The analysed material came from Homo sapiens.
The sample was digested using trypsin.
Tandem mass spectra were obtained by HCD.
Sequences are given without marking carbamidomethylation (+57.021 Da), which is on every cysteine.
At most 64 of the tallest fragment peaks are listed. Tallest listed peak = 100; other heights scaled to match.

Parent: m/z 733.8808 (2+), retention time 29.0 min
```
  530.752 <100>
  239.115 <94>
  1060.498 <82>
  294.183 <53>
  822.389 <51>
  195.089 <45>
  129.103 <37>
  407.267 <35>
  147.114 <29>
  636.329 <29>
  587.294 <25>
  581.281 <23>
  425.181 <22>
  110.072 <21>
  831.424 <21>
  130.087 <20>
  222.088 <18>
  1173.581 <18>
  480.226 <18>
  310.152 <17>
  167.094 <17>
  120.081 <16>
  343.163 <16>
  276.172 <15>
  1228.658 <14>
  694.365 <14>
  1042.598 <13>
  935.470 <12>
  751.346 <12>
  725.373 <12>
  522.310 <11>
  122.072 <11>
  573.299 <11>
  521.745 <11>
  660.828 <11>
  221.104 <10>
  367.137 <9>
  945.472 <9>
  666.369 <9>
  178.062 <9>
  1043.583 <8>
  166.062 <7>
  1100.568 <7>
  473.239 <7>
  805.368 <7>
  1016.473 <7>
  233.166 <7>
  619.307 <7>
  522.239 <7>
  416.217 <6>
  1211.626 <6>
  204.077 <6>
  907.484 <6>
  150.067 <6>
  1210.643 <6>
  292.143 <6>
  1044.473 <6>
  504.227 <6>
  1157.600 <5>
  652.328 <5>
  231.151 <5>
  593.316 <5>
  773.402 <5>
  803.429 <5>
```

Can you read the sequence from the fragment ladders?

The precursor appears at m/z 733.8808 with charge 2+; its neutral mass is 1465.747 Da.

The y ions, taken from the C-terminus, build up from water plus a proton (19.018):
y1 147.114: +128.096 = K
y2 294.183: +147.069 = F
y3 407.267: +113.084 = L/I
y 773.402: +366.135 = a stretch that the mass alone does not identify
y 1228.658: +455.256 = a stretch that the mass alone does not identify
Step from the final y ion to the whole peptide (MH+): 238.10 = a gap that could be H + T

b-ion series, N-terminus onward, starting at 1.007 (a proton):
b2 239.115: +238.108 = a gap that could be H + T
b3 310.152: +71.037 = A
b4 425.181: +115.029 = D
b5 581.281: +156.100 = R
b6 694.365: +113.084 = L/I
b7 831.424: +137.059 = H
b8 945.472: +114.048 = N
b9 1060.498: +115.026 = D
b10 1173.581: +113.083 = L/I
Subtract the last b ion from the whole peptide (MH+, less water): 275.16 = a gap that could be F + K

The steps fix [238.108]ADRLHNDLFK, where a mass stands for residues that they leave open. Read L as L or I.

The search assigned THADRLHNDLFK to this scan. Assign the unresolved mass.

238.108: TH, 238.107 by calculation
Its calculated mass is 1465.743 Da, and the precursor gives 1465.747.

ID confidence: 99%
Peak assignments:
530.752  b9++
239.115  b2
1060.498  b9
294.183  y2
129.103  y1-H2O
407.267  y3
147.114  y1
587.294  b10++
581.281  b5
425.181  b4
110.072  imm(H)
831.424  b7
130.087  y1-NH3
1173.581  b10
310.152  b3
120.081  imm(F)
343.163  NDL internal
276.172  y2-H2O
1228.658  y10
694.365  b6
725.373  precursor-NH3++
521.745  b9-H2O++
660.828  b11++
221.104  b2-H2O
367.137  HND internal
945.472  b8
666.369  a6
473.239  b8++
619.307  y5-NH3
522.239  b9-NH3++
416.217  b7++
1211.626  y10-NH3
1210.643  y10-H2O
292.143  b3-H2O
773.402  y6
803.429  a7